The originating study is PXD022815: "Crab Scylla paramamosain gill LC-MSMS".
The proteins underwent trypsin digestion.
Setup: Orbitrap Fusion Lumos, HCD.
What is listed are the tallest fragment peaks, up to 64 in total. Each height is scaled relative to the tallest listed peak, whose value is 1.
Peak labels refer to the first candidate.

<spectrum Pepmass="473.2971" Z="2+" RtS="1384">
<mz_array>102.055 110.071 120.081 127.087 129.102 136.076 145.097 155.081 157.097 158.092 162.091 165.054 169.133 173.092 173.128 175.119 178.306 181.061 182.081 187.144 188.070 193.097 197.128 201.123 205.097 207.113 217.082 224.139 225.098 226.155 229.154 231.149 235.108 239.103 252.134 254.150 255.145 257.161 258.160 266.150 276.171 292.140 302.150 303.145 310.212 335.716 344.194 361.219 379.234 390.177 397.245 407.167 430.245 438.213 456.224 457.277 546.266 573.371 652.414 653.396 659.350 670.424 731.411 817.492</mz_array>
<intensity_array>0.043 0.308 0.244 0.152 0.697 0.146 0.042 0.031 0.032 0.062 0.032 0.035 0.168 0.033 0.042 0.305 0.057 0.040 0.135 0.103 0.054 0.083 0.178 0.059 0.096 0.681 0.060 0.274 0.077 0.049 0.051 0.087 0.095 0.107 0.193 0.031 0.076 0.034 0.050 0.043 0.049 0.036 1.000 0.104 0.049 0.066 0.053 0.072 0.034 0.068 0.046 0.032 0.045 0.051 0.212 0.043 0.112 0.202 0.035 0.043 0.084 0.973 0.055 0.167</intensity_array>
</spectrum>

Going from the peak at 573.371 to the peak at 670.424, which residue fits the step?
The difference is 97.053, which corresponds to proline (P), residue mass 97.053.

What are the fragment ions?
{"175.119": "y1", "361.219": "y3", "573.371": "y5", "670.424": "y6", "335.716": "y6^2", "817.492": "y7", "276.171": "b2", "158.092": "y1-NH3", "257.161": "y2-NH3", "344.194": "y3-NH3", "457.277": "y4-NH3", "652.414": "y6-H2O", "653.396": "y6-NH3", "258.160": "b2-H2O", "310.212": "internal-PVI", "397.245": "internal-PVIS", "120.081": "Imm-F"}

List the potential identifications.
KFPVISVR (99%)